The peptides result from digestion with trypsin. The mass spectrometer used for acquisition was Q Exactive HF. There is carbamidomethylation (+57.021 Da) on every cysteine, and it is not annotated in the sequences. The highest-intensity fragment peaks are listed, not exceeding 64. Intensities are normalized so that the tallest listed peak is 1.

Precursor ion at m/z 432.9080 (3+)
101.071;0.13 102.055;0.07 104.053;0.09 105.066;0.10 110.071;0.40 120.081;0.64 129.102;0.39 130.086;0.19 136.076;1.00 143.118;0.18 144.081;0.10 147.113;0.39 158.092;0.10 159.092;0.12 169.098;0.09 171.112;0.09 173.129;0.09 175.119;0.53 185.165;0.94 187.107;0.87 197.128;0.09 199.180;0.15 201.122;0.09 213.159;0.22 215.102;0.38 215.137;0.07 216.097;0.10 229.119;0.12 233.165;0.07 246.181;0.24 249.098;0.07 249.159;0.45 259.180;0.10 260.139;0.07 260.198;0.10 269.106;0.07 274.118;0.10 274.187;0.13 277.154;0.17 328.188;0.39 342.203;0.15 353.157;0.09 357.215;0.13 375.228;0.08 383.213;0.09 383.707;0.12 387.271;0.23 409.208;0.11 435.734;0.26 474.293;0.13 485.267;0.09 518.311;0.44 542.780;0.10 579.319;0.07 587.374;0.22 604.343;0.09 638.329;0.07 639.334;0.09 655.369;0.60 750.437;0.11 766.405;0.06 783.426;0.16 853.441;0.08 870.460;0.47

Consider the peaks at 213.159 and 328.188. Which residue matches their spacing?
The gap amounts to 115.029; the matching residue is aspartate (D) at residue mass 115.027.

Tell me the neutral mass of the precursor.
By the relation M = (m/z − 1.00728) × 3, M is 1295.702 Da.

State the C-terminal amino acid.
R = arginine.

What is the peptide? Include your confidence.
LVDVSQHMIVR
Confidence in the match: 0.99

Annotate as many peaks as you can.
175.12 [y1], 274.19 [y2], 387.27 [y3], 518.31 [y4], 655.37 [y5], 783.43 [y6], 870.46 [y7], 435.73 [y7^2], 485.27 [y8^2], 542.78 [y9^2], 213.16 [b2], 328.19 [b3], 158.09 [y1-NH3], 766.41 [y6-NH3], 383.71 [y6-NH3^2], 853.44 [y7-NH3], 185.17 [a2], 353.16 [SQH internal], 101.07 [imm Q], 104.05 [imm M], 110.07 [imm H]

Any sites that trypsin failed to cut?
None were missed.